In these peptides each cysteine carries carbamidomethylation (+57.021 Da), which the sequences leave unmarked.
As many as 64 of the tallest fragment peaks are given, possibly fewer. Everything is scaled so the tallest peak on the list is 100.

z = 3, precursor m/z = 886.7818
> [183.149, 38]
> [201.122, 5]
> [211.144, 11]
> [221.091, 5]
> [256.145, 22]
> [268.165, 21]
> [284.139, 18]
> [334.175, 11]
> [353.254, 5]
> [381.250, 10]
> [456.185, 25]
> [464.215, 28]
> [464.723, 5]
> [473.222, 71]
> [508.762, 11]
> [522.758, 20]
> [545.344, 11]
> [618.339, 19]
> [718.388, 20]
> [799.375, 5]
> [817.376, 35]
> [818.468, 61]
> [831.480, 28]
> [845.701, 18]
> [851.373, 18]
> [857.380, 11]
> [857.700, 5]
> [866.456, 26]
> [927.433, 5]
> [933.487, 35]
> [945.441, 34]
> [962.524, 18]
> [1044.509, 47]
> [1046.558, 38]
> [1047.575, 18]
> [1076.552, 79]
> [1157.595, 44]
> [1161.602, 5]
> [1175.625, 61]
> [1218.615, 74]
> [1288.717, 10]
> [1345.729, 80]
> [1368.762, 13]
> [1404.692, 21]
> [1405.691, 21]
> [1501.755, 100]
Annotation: y5 (618.34); y7 +SL (818.47); y8 +D (933.49); y9 +L (1046.56); y10 +D (1161.60); y11 +G (1218.62); y12 +W (1404.69); y13 +P (1501.76); b7 (817.38); b8 +Q (945.44); b8(2+) (473.22); b9 +V (1044.51); b9(2+) (522.76); b10 +I (1157.60); b7-H2O (799.38); b8-H2O (927.43); b8-H2O(2+) (464.22); int IP-CO (183.15); int SL (201.12); int IP (211.14); int PW-CO (256.15); int PW (284.14); y12 isotope (1405.69)
Candidate: [+42.0106]-LGLCHGHQVIPWGDLDSLAMLQR, probable
Modifications: acetylation on the N-terminus
Formula: C117H184N34O33S2
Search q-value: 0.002
Protein match: Vacuolar protein sorting-associated protein 29 (VPS29, Q9STT2)
Taxon: Arabidopsis thaliana
Precursor neutral mass: 2657.324 Da
Order not shown by the fragments: L1-H7, S17-L18, A19-R23

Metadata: Origin (species): Arabidopsis thaliana. Conditions of this sample: strain: Col-0; material: roots; treatment: naphthyl acetic acid; dose: 5 µM; time: 3 days after treatment (17 days growth); medium: 0.3x Murashige and Skoog, 1% sucrose, liquid; extract: anti-GFP co-immunoprecipitation of crosslinked microsomes. Protein digestion was performed with trypsin. Instrument: Q Exactive.